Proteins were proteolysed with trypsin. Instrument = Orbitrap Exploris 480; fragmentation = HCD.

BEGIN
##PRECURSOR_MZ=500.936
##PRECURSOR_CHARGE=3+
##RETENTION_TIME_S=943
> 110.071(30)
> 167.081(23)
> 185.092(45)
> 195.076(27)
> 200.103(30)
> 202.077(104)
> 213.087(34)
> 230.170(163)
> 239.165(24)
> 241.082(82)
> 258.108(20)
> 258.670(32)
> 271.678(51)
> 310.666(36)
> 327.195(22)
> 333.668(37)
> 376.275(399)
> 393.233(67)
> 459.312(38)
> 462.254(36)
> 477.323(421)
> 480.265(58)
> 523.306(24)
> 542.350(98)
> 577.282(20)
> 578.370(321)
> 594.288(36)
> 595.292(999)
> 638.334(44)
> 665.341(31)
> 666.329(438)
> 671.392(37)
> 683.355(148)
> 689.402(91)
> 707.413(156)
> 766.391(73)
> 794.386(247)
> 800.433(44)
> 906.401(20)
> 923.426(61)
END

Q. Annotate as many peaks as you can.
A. y1 at 376.275; y2 at 477.323; y2++ at 239.165; y3 at 578.370; y4 at 707.413; b1 at 393.233; b2 at 480.265; b3 at 595.292; b4 at 666.329; b5 at 794.386; b6 at 923.426; y2-H2O at 459.312; y4-H2O at 689.402; b2-H2O at 462.254; b3-H2O at 577.282; b6-NH3 at 906.401; a4 at 638.334; a5 at 766.391; int. AQ at 200.103; int. QE at 258.108; cleaved tag at 230.170

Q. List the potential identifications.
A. {"(tmt)-YSDAQETTK(tmt)": 0.99}